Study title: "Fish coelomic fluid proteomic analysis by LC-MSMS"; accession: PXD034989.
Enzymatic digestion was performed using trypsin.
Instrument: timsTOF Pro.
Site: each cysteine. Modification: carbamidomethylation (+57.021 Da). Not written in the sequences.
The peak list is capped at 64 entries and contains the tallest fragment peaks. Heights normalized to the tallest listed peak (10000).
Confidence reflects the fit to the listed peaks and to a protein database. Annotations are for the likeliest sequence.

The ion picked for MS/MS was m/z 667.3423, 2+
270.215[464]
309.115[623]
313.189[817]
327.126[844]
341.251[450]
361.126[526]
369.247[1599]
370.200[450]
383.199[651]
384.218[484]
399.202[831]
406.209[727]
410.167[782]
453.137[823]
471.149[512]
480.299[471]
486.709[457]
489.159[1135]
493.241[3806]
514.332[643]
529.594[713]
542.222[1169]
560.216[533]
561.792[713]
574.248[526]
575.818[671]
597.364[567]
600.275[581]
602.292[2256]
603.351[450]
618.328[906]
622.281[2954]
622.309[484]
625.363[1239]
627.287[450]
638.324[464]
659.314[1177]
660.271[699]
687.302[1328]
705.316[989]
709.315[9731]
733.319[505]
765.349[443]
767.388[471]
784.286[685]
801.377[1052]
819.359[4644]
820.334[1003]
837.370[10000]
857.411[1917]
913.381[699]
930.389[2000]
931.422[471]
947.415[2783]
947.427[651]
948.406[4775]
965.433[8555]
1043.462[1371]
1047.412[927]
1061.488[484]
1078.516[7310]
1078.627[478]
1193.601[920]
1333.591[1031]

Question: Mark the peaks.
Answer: a4 at 341.251, b4 at 369.247, y3 at 406.209, y4 at 493.241, a6 at 597.364, y5 at 622.281, b6 at 625.363, y6 at 709.315, y7-H2O at 819.359, y7 at 837.370, y8-H2O at 947.427, y8-NH3 at 948.406, y8 at 965.433, y9-NH3 at 1061.488, y9 at 1078.516

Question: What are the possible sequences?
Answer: AALLQQSESQMK [firm, 99%]

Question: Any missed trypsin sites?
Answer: It has none.

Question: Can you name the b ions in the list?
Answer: b4 and b6.

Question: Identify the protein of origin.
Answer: Moesin-like (LOC113048853, A0A6P6K2W9, Carassius auratus), residues 401 to 412 (other genes whose proteins hold it: 27).

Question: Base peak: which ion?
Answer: m/z: 837.370 | Ion: y7 | Description: the last 7 residues (QSESQMK), charge 1+